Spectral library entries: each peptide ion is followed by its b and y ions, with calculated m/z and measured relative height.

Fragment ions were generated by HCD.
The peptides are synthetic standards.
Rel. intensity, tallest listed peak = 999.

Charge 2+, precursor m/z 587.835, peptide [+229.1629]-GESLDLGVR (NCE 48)
175.1190   999 <y1>
274.1874   60 <y2>
287.1917   160 <b1>
331.2088   120 <y3>
416.2343   260 <b2>
444.2929   949 <y4>
503.2663   320 <b3>
559.3198   30 <y5>
616.3503   110 <b4>
672.4039   10 <y6>
731.3773   609 <b5>
759.4359   50 <y7>
844.4614   50 <b6>
901.4828   70 <b7>

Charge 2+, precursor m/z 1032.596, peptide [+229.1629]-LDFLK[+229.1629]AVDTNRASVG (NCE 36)
343.2543   170 <b1>
458.2812   549 <b2>
489.2780   50 <y5>
603.3209   70 <y6>
605.3496   180 <b3>
623.4022   30 <b7^2>
673.8831   50 <y11^2>
680.9156   180 <b8^2>
704.3686   999 <y7>
718.4337   110 <b4>
730.4252   40 <y12^2>
731.4395   10 <b9^2>
788.4610   60 <b10^2>
803.9594   500 <y13^2>
819.3955   120 <y8>
861.4728   50 <y14^2>
866.5115   90 <b11^2>
902.0301   50 <b12^2>
918.4639   60 <y9>
945.5461   100 <b13^2>
989.5010   180 <y10>
995.0803   60 <b14^2>
1075.6915   160 <b5>
1146.7288   60 <b6>
1245.7971   60 <b7>
1346.7589   90 <y11>
1360.8241   260 <b8>
1459.8430   50 <y12>
1606.9114   100 <y13>
1721.9384   50 <y14>
1890.0850   20 <b13>

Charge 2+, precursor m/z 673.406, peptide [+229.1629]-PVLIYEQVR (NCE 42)
175.1190   999 <y1>
274.1874   140 <y2>
327.2230   60 <b1>
402.2459   450 <y3>
426.2914   739 <b2>
531.2885   80 <y4>
539.3754   939 <b3>
652.4595   649 <b4>
694.3519   150 <y5>
807.4359   130 <y6>
815.5228   190 <b5>
920.5200   140 <y7>
944.5654   150 <b6>
1019.5884   70 <y8>
1072.6240   50 <b7>

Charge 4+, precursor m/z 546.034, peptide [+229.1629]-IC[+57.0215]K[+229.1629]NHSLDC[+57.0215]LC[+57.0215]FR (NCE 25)
175.1190   190 <y1>
241.6126   10 <y3^2>
322.1874   70 <y2>
343.2543   30 <b1>
371.2197   370 <b5^3>
378.1700   30 <y5^2>
400.2304   460 <b6^3>
430.7751   110 <b3^2>
437.9251   40 <b7^3>
476.2674   380 <b8^3>
482.2180   250 <y3>
487.7965   999 <b4^2>
503.2849   10 <b2>
529.6110   70 <b9^3>
556.3260   410 <b5^2>

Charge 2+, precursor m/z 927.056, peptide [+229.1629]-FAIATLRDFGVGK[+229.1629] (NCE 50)
376.2757   60 <y1>
377.2386   819 <b1>
433.2972   130 <y2>
448.2757   999 <b2>
532.3656   30 <y3>
561.3598   450 <b3>
589.3871   40 <y4>
632.3969   390 <b4>
733.4446   160 <b5>
736.4555   60 <y5>
846.5287   30 <b6>
851.4824   30 <y6>
1117.6567   20 <b8>

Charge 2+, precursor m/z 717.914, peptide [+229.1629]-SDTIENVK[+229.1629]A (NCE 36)
317.2022   290 <b1>
432.2292   999 <b2>
447.3128   759 <y2>
533.2769   470 <b3>
546.3813   210 <y3>
646.3609   380 <b4>
660.4242   400 <y4>
673.3900   559 <b8^2>
775.4035   470 <b5>
789.4668   390 <y5>
889.4465   709 <b6>
902.5508   140 <y6>
988.5148   390 <b7>
1003.5985   340 <y7>
1118.6255   120 <y8>

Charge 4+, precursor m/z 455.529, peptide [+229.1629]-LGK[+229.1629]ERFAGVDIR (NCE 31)
175.1190   40 <y1>
288.2030   470 <y2>
348.2306   20 <b5^3>
379.2704   10 <b3^2>
443.7917   20 <b4^2>
511.3047   999 <b10^3>
548.9995   10 <b11^3>
559.3198   20 <y5>

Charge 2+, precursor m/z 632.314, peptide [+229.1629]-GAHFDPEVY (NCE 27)
182.0812   20 <y1>
281.1496   40 <y2>
358.2288   10 <b2>
379.1952   280 <b5^2>
427.7216   60 <b6^2>
489.2218   10 <y8^2>
492.2429   999 <b7^2>
495.2877   90 <b3>
507.2449   120 <y4>
541.7770   360 <b8^2>
642.3561   90 <b4>
757.3831   599 <b5>
983.4784   80 <b7>
1082.5469   10 <b8>

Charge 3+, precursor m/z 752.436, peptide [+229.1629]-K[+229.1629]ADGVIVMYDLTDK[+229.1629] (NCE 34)
294.2177   10 <b1^2>
329.7362   10 <b2^2>
376.2757   370 <y1>
387.2497   380 <b3^2>
415.7604   110 <b4^2>
465.2946   569 <b5^2>
491.3027   160 <y2>
521.8367   919 <b6^2>
571.3709   999 <b7^2>
587.4281   10 <b1>
592.3503   290 <y3>
636.8911   290 <b8^2>
705.4344   190 <y4>
718.4228   60 <b9^2>
773.4922   30 <b3>
775.9363   270 <b10^2>
820.4614   170 <y5>
832.4783   20 <b11^2>
929.5820   70 <b5>
940.5156   20 <b13^2>
983.5247   130 <y6>
1042.6661   50 <b6>
1114.5652   90 <y7>
1141.7345   40 <b7>
1213.6335   40 <y8>
1272.7750   20 <b8>

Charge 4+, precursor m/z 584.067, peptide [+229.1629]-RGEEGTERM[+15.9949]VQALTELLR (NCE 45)
175.1190   999 <y1>
193.6393   80 <b1^2>
222.1500   20 <b2^2>
286.6713   140 <b3^2>
288.2030   140 <y2>
351.1926   140 <b4^2>
379.7034   60 <b5^2>
382.2018   230 <b8^3>
386.2713   60 <b1>
401.2871   390 <y3>
430.2272   150 <b6^2>
494.7485   350 <b7^2>
506.9226   50 <b11^3>
530.3297   270 <y4>
530.6016   40 <b12^3>
572.3354   70 <b3>
572.7991   60 <b8^2>
631.3774   529 <y5>
701.3780   70 <b4>
744.4614   240 <y6>
758.3994   20 <b5>
795.3988   40 <b12^2>
815.4985   260 <y7>
859.4471   30 <b6>
943.5571   130 <y8>
988.4897   80 <b7>
1042.6255   70 <y9>

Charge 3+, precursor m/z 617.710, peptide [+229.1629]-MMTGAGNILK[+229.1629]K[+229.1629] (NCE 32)
361.2107   629 <b1>
367.2704   150 <y2^2>
376.2757   659 <y1>
423.8125   370 <y3^2>
480.3545   300 <y4^2>
492.2512   290 <b2>
565.8867   310 <y6^2>
593.2988   190 <b3>
601.4053   200 <y7^2>
629.9160   549 <y8^2>
650.3203   180 <b4>
680.4398   829 <y9^2>
721.3574   180 <b5>
733.5336   330 <y2>
738.4276   549 <b10^2>
745.9601   999 <y10^2>
778.3789   140 <b6>
846.6177   230 <y3>
892.4218   300 <b7>
1005.5059   130 <b8>

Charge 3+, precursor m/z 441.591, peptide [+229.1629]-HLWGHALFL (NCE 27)
132.1019   110 <y1>
279.1703   160 <y2>
367.2291   70 <b1>
430.7401   579 <b5^2>
466.2586   999 <b6^2>
480.3132   30 <b2>
522.8007   410 <b7^2>
596.3349   50 <b8^2>
666.3925   20 <b3>
723.4139   50 <b4>

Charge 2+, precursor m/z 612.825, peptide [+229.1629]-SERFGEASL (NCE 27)
132.1019   110 <y1>
219.1339   529 <y2>
290.1711   90 <y3>
317.2022   90 <b1>
375.2108   120 <b4^2>
403.7216   100 <b5^2>
446.2448   220 <b2>
468.2429   999 <b6^2>
503.7614   509 <b7^2>
547.2774   979 <b8^2>
602.3459   130 <b3>
623.3035   70 <y6>
779.4046   200 <y7>
1006.5155   120 <b7>

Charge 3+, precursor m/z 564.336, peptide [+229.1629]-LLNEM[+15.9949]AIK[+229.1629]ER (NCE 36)
175.1190   774 <y1>
304.1616   64 <y2>
331.2133   48 <y3^2>
343.2543   370 <b1>
387.7554   81 <y4^2>
423.2740   226 <y5^2>
456.3383   306 <b2>
496.7917   113 <y6^2>
570.3813   451 <b3>
618.3344   48 <y8^2>
661.4194   97 <y3>
674.8765   129 <y9^2>
694.4228   81 <b8^2>
699.4238   999 <b4>
758.9441   193 <b9^2>
774.5035   64 <y4>
845.5406   97 <y5>
917.4964   81 <b6>